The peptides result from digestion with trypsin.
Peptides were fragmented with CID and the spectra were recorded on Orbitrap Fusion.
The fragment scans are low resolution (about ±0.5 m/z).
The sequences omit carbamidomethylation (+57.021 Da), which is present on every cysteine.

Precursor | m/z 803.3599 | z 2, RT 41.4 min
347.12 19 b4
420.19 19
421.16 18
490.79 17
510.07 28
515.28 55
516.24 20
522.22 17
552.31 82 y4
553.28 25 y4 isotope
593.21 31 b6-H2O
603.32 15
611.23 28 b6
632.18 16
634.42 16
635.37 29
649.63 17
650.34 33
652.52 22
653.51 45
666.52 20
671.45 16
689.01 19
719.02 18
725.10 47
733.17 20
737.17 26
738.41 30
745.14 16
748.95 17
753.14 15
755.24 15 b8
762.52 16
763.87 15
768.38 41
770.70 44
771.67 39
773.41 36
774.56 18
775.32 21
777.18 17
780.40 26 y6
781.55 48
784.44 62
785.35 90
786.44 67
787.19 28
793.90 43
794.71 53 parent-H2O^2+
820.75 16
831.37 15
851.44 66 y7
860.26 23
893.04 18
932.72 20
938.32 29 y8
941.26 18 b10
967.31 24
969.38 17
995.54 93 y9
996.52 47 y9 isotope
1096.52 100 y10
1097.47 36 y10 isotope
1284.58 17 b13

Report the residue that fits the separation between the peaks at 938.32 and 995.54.
A residue mass of 57.02, that of glycine (G), matches the observed gap of 57.22.

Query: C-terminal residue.
R (arginine).

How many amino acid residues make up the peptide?
Length: 15 residues.

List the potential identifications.
ASMGYTGSADIETM[Oxidation]R 0.99

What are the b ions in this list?
b4, b6, b8, b10 and b13.

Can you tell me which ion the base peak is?
m/z 1096.52 = y10; the last 10 residues (TGSADIETMR), charge 1+.